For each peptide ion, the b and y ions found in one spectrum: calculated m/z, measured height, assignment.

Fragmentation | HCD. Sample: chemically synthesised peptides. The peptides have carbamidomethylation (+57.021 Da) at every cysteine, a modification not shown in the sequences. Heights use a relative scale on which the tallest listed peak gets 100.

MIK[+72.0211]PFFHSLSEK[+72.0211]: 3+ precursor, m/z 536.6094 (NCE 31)
110.071=46.8 <y1++>,245.132=58.7 <b2>,348.177=19.5 <y2>,386.695=12.8 <y6++>,435.209=32.1 <y3>
445.248=34.7 <b3>,460.230=11.1 <y7++>,530.768=0.3 <b8++>,533.764=12.5 <y8++>,542.301=3.2 <b4>
548.293=17.8 <y4>,582.290=100.0 <y9++>,635.325=42.6 <y5>,682.348=60.4 <y10++>,689.369=5.4 <b5>
738.890=6.5 <y11++>,772.384=31.2 <y6>,836.438=1.5 <b6>,919.452=28.6 <y7>,973.496=7.3 <b7>
1066.520=27.3 <y8>,1163.573=54.5 <y9>,1363.689=0.8 <y10>

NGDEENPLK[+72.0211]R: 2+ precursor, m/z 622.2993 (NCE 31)
172.072=31.3 <b2>,175.119=63.8 <y1>,287.099=23.2 <b3>,375.235=19.1 <y2>,416.141=9.1 <b4>
488.319=4.0 <y3>,536.767=0.5 <y8++>,545.184=2.4 <b5>,565.278=1.3 <y9++>,585.372=100.0 <y4>
659.227=0.3 <b6>,699.415=61.3 <y5>,756.279=0.8 <b7>,828.457=30.8 <y6>,869.364=0.5 <b8>
957.500=17.7 <y7>,1072.527=14.6 <y8>,1129.548=4.8 <y9>

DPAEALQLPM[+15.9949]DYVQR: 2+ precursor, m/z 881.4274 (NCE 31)
175.119=98.7 <y1>,213.087=79.1 <b2>,284.124=71.2 <b3>,303.178=19.2 <y2>,413.167=43.7 <b4>
484.204=70.3 <b5>,565.309=44.6 <y4>,583.287=5.7 <y9++>,597.288=100.0 <b6>,680.336=23.4 <y5>
725.346=30.8 <b7>,775.388=2.1 <y13++>,827.372=1.5 <y6>,838.430=40.2 <b8>,924.424=99.0 <y7>
935.483=2.6 <b9>,1037.508=74.8 <y8>,1165.567=17.5 <y9>,1278.651=8.3 <y10>,1349.688=18.9 <y11>
1478.731=10.3 <y12>,1549.768=4.0 <y13>

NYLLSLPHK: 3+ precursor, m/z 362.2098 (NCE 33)
147.113=33.8 <y1>,191.116=7.1 <y3++>,278.114=11.6 <b2>,284.172=33.7 <y2>,381.224=100.0 <y3>
391.198=11.1 <b3>,494.309=7.4 <y4>,581.341=34.9 <y5>,694.425=11.8 <y6>

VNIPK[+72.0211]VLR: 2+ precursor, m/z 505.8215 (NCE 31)
175.119=22.8 <y1>,214.119=80.2 <b2>,288.203=2.5 <y2>,327.203=5.8 <b3>,342.724=29.6 <y5++>
387.271=3.5 <y3>,399.266=8.6 <y6++>,424.255=0.2 <b4>,456.287=2.2 <y7++>,587.388=6.3 <y4>
684.440=100.0 <y5>,797.524=17.0 <y6>,911.567=6.7 <y7>

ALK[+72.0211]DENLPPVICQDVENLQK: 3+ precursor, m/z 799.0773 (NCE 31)
138.089=2.0 <y2++>,147.113=41.9 <y1>,185.128=31.7 <b2>,275.171=17.4 <y2>,372.182=25.1 <b6++>
385.245=26.9 <b3>,388.255=8.4 <y3>,428.724=9.1 <b7++>,477.251=10.9 <b8++>,500.271=15.4 <b4>
502.298=16.5 <y4>,629.314=13.0 <b5>,631.341=11.0 <y5>,721.869=3.8 <y12++>,730.409=11.6 <y6>
743.357=29.4 <b6>,770.395=2.6 <y13++>,826.937=20.9 <y14++>,845.436=39.6 <y7>,856.441=100.0 <b7>
947.467=2.5 <b16++>,953.494=3.9 <b8>,973.495=23.4 <y8>,1050.547=2.8 <b9>,1125.060=1.7 <b19++>
1262.699=3.0 <b11>,1764.884=1.7 <b15>

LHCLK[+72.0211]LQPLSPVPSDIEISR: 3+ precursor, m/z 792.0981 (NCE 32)
175.119=6.5 <y1>,251.150=8.8 <b2>,375.235=2.3 <y3>,458.740=40.4 <y8++>,504.278=3.4 <y4>
508.275=4.1 <y9++>,556.801=2.1 <y10++>,600.317=13.3 <y11++>,617.362=22.5 <y5>,656.859=7.5 <y12++>
724.381=0.5 <b5>,732.389=11.1 <y6>,769.415=2.5 <y14++>,819.421=17.7 <y7>,825.957=0.6 <y15++>
916.473=100.0 <y8>,982.557=1.5 <y17++>,1015.542=4.6 <y9>,1057.072=1.5 <b18++>,1112.595=59.0 <y10>
1199.627=32.2 <y11>,1312.711=4.9 <y12>,1409.763=6.4 <y13>

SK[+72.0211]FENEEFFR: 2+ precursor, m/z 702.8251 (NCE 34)
175.119=12.8 <y1>,288.155=44.1 <b2>,322.187=7.0 <y2>,435.224=11.8 <b3>,469.256=10.7 <y3>
564.266=1.5 <b4>,598.298=11.6 <y4>,727.341=8.9 <y5>,807.352=0.9 <b6>,841.384=26.4 <y6>
970.427=35.9 <y7>,1083.463=1.4 <b8>,1117.495=100.0 <y8>

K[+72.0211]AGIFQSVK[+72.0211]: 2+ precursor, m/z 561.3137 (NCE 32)
219.134=100.0 <y1>,272.160=7.0 <b2>,295.171=0.6 <b5++>,318.202=18.7 <y2>,329.182=11.9 <b3>
359.200=1.8 <b6++>,402.716=2.1 <b7++>,405.234=4.8 <y3>,442.266=11.3 <b4>,452.250=0.1 <b8++>
589.334=7.7 <b5>,680.361=0.8 <y5>,717.393=3.7 <b6>,793.445=0.1 <y6>,804.425=3.2 <b7>
850.467=0.3 <y7>,903.493=3.8 <b8>,921.504=0.1 <y8>

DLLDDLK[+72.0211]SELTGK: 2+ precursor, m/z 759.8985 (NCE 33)
147.113=6.8 <y1>,204.134=24.5 <y2>,229.118=100.0 <b2>,305.182=36.9 <y3>,342.202=12.0 <b3>
417.732=0.7 <y7++>,418.266=24.7 <y4>,457.229=9.3 <b4>,474.274=1.6 <y8++>,547.309=13.5 <y5>
572.256=8.8 <b5>,634.341=64.0 <y6>,645.843=1.3 <y11++>,685.340=3.2 <b6>,834.457=50.9 <y7>
885.456=1.2 <b7>,947.541=20.2 <y8>,1062.568=30.7 <y9>,1177.595=66.1 <y10>,1290.679=20.3 <y11>

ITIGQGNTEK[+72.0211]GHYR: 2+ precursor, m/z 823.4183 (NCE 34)
175.119=24.8 <y1>,215.139=37.2 <b2>,338.182=19.1 <y2>,385.245=11.2 <b4>,532.263=38.4 <y4>
567.270=10.6 <y9++>,659.810=17.7 <y11++>,716.352=27.6 <y12++>,732.379=42.2 <y5>,861.421=25.7 <y6>
962.469=33.3 <y7>,1076.512=26.7 <y8>,1133.533=100.0 <y9>,1261.592=17.0 <y10>,1318.613=97.8 <y11>
1431.698=25.1 <y12>